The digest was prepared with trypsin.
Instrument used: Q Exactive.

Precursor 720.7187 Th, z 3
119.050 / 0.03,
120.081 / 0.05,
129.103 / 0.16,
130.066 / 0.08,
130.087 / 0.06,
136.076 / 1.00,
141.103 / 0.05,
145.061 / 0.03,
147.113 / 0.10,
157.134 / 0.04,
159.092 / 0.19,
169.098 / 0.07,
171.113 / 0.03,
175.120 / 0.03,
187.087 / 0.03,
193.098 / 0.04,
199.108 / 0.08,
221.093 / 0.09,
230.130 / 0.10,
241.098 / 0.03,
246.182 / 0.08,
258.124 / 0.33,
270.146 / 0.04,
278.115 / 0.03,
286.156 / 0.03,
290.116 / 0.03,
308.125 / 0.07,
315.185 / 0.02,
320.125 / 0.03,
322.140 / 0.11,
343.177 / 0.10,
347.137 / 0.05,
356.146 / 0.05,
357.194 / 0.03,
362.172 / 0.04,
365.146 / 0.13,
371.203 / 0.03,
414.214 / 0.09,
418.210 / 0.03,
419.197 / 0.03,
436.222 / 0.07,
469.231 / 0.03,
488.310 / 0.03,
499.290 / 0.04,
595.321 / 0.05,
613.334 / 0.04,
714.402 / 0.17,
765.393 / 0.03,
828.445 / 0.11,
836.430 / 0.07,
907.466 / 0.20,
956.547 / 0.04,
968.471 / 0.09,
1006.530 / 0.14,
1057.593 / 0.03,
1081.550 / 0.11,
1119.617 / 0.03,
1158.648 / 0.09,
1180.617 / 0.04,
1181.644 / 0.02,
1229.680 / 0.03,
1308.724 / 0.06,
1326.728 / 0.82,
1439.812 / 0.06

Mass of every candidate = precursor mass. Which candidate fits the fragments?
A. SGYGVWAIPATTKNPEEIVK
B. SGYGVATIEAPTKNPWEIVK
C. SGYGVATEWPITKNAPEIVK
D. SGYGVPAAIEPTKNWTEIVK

A = SGYGVWAIPATTKNPEEIVK.

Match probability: 0.99
Annotation: 129.103 is y1-18; 130.087 is y1-17; 136.076 is imm. Y; 141.103 is int PA-28; 145.061 is b2; 147.113 is y1; 159.092 is imm. W; 169.098 is int PA; 193.098 is int GY-28; 221.093 is int GY; 230.130 is int WA-28; 246.182 is y2; 258.124 is int WA; 270.146 is int PAT; 278.115 is int GYG; 286.156 is int VW; 290.116 is b3-18; 308.125 is b3; 343.177 is int GVW; 347.137 is b4-18; 356.146 is int PEE; 357.194 is int VWA; 365.146 is b4; 414.214 is int GVWA; 469.231 is int PEEI; 488.310 is y4; 499.290 is int PATTK; 613.334 is int PATTKN; 714.402 is y6; 828.445 is y7; 956.547 is y8; 1057.593 is y9; 1158.648 is y10; 1229.680 is y11; 1308.724 is y12-18; 1326.728 is y12; 1439.812 is y13
Probable co-eluting peptide: SAYLVAAENAIYR, charge 2, m/z 720.88; its peaks: 175.120 is y1; 322.140 is b3; 765.393 is y6; 836.430 is y7; 907.466 is y8; 1006.530 is y9; 1119.617 is y10